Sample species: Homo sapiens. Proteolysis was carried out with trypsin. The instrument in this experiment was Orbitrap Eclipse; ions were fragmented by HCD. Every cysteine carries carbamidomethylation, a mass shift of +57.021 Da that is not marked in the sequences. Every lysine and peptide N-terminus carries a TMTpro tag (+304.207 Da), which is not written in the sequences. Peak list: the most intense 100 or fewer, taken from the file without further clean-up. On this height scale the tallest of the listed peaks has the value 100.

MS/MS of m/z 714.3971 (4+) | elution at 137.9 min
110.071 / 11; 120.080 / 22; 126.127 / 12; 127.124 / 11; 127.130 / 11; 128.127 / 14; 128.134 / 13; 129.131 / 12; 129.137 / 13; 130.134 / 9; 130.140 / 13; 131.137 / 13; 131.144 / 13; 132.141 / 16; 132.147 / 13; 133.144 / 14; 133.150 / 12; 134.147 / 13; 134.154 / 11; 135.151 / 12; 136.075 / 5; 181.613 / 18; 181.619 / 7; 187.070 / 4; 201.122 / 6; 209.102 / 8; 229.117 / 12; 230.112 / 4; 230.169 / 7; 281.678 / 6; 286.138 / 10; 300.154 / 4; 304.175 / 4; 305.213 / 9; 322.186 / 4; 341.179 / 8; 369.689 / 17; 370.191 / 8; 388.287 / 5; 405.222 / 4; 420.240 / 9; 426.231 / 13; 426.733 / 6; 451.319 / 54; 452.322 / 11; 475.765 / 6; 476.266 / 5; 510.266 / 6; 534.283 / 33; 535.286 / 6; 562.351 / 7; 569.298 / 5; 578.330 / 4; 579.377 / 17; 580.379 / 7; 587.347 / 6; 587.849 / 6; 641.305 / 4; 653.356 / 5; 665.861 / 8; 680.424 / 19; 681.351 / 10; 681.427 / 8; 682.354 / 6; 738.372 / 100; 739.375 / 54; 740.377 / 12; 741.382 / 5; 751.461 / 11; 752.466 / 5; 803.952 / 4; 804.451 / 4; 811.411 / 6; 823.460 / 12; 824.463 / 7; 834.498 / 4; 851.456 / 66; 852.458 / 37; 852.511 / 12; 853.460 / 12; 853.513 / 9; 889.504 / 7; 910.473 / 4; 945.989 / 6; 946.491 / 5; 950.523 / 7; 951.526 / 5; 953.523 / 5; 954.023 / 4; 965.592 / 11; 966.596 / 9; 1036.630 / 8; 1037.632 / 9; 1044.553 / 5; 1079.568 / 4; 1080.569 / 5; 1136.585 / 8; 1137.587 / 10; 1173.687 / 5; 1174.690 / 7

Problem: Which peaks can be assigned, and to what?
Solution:
451.319  y1+
579.377  y2+
680.424  y3+
751.461  y4+
852.511  y5+
965.592  y6+
1036.630  y7+
1173.687  y8+
587.347  y8++
420.240  b1+
534.283  b2+
681.351  b3+
738.372  b4+
851.456  b5+
950.523  b6+
1079.568  b7+
1136.585  b8+
562.351  y2-NH3+
281.678  y2-NH3++
834.498  y5-H2O+
653.356  a3+
823.460  a5+
187.070  int. EG
201.122  int. TV
209.102  int. HA
229.117  int. VE
230.112  int. TQ
286.138  int. VEG
300.154  int. EGL
322.186  int. HAI
110.071  imm. H
120.080  imm. F
305.213  intact tag
126.127  reporter ion
127.124  reporter ion
127.130  reporter ion
128.127  reporter ion
128.134  reporter ion
129.131  reporter ion
129.137  reporter ion
130.134  reporter ion
130.140  reporter ion
131.137  reporter ion
131.144  reporter ion
132.141  reporter ion
132.147  reporter ion
133.144  reporter ion
133.150  reporter ion
134.147  reporter ion
134.154  reporter ion
135.151  reporter ion
452.322  y1+ isotope
535.286  b2+ isotope
580.379  y2+ isotope
587.849  y8++ isotope
681.427  y3+ isotope
682.354  b3+ isotope
739.375  b4+ isotope
740.377  b4+ 2nd isotope
741.382  b4+ 3rd isotope
752.466  y4+ isotope
824.463  a5+ isotope
852.458  b5+ isotope
853.460  b5+ 2nd isotope
853.513  y5+ isotope
951.526  b6+ isotope
966.596  y6+ isotope
1037.632  y7+ isotope
1137.587  b8+ isotope
1174.690  y8+ isotope

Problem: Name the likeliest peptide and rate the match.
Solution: DNFGIVEGLMTTVHAITATQK
How sure: firm

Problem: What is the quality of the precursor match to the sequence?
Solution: The error is +1.3 ppm, given a calculated m/z of 714.3962.

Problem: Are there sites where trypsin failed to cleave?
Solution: There are none.

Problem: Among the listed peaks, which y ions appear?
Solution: y1, y2, y3, y4, y5, y6, y7 and y8.